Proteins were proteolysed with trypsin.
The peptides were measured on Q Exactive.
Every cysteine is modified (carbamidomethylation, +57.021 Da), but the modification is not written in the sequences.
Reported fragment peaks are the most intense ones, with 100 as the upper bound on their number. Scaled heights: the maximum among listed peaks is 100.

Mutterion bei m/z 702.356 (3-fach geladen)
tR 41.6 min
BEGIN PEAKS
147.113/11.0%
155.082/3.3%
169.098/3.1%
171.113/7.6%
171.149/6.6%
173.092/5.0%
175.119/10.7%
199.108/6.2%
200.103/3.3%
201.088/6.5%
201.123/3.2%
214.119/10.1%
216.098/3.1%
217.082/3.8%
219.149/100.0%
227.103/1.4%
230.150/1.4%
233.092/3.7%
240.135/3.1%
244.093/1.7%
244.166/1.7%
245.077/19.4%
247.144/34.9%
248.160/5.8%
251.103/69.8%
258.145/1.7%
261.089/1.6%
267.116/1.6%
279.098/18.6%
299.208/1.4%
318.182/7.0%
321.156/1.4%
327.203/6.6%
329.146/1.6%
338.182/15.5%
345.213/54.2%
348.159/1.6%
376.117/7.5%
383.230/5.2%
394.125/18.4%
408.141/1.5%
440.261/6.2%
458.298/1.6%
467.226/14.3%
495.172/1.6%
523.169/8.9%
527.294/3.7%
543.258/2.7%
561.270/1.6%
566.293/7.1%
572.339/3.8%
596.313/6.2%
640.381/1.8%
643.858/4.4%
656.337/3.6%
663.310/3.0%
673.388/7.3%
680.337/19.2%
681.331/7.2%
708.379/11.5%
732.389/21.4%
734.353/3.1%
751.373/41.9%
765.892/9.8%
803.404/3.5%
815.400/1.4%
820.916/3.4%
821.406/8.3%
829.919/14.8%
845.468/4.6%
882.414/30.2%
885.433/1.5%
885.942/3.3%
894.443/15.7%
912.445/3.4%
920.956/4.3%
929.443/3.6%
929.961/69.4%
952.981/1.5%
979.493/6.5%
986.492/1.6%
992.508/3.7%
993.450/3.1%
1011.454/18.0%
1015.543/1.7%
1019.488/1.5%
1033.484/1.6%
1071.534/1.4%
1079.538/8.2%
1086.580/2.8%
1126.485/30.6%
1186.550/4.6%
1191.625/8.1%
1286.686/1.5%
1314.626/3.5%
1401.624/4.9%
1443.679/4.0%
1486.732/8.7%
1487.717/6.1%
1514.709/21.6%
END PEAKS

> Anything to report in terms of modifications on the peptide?
None to report.

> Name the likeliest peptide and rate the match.
FVAEQDESLRQETGGLPTK
Estimated confidence: 0.99

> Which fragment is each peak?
{"y1": 147.113, "y2": 248.160, "y3": 345.213, "y4": 458.298, "y6": 572.339, "y7": 673.388, "y10": 1086.580, "y12^2+": 643.858, "y13^2+": 708.379, "y14^2+": 765.892, "y15^2+": 829.919, "y16^2+": 894.443, "y17^2+": 929.961, "y18^2+": 979.493, "b2": 247.144, "b3": 318.182, "b17^2+": 929.443, "y2-H2O": 230.150, "y3-H2O": 327.203, "y15-H2O^2+": 820.916, "y15-NH3^2+": 821.406, "y16-H2O^2+": 885.433, "a2": 219.149, "int VA": 171.113, "int AE-CO": 173.092, "int PT": 199.108, "int AE": 201.088, "int SL": 201.123, "int TGG": 216.098, "int ES": 217.082, "int QD": 244.093, "int DE": 245.077, "int AEQ": 329.146, "int LRQE": 527.294}
Likely also present: DYDEMANVEYR (2+, m/z 702.79): y1 175.119, b2 279.098, y2 338.182, b3 394.125, y3 467.226, b4 523.169, y4 566.293, y5 680.337, y6 751.373, y7 882.414, y8 1011.454, y9 1126.485